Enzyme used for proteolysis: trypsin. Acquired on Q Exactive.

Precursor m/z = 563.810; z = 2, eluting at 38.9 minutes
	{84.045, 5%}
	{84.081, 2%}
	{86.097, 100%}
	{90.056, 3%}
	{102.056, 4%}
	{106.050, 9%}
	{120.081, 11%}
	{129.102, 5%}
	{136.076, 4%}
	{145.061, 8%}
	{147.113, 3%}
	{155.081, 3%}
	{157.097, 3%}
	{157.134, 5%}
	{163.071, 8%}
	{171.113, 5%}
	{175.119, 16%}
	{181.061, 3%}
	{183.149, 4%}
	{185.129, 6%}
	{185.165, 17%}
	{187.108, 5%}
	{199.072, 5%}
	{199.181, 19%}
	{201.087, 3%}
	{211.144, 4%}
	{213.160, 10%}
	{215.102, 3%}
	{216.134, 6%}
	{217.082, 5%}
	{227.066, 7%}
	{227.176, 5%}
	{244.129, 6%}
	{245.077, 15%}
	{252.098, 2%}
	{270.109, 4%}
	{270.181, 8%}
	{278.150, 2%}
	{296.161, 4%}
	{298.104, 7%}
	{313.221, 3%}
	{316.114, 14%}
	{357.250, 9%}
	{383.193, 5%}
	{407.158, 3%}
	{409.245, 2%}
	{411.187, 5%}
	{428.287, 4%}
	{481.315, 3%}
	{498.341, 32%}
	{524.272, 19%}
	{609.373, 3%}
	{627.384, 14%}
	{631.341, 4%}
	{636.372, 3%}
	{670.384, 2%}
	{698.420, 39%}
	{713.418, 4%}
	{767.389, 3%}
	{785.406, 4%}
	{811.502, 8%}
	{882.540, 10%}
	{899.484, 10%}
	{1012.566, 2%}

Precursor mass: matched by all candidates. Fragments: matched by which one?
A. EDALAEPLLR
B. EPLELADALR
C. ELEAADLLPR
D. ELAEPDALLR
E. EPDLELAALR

EDALAEPLLR (A).

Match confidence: almost certain
Fragment matches: 84.045 (Imm-E-H2O), 86.097 (Imm-L/I), 102.056 (a1), 157.134 (int(AL-CO)), 175.119 (y1), 183.149 (int(PL-CO)), 185.129 (int(AL)), 199.181 (int(LL-CO)), 201.087 (int(AE)), 211.144 (int(PL)), 217.082 (a2), 227.066 (b2-H2O), 227.176 (int(LL)), 245.077 (b2), 298.104 (b3-H2O), 316.114 (b3), 411.187 (b4-H2O), 481.315 (y4-NH3), 498.341 (y4), 609.373 (y5-H2O), 627.384 (y5), 698.420 (y6), 811.502 (y7), 882.540 (y8)